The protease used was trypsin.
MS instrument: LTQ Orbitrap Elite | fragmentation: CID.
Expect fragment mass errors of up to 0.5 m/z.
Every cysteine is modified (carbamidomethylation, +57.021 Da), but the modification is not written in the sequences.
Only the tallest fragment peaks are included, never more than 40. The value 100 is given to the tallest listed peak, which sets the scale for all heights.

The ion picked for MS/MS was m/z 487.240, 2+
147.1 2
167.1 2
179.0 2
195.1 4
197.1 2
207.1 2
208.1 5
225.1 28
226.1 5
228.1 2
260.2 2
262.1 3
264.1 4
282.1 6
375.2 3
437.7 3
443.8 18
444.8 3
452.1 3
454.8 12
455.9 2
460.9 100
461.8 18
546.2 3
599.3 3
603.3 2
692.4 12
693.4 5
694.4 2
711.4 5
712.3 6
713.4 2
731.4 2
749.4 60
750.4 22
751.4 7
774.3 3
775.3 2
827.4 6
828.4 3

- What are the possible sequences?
  SHGPGYLDK (confidence 99%)

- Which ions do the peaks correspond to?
  749.4 [y7], 225.1 [b2], 750.4 [y7 13C], 443.8 [y8²⁺], 692.4 [y6], 282.1 [b3], 827.4 [b8], 712.3 [b7], 693.4 [y6 13C], 208.1 [b2-NH3], 264.1 [b3-H2O], 828.4 [b8 13C], 262.1 [y2], 599.3 [b6], 375.2 [y3], 207.1 [b2-H2O], 147.1 [y1], 731.4 [y7-H2O], 713.4 [b7 13C], 197.1 [a2]

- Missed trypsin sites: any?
  Zero missed sites.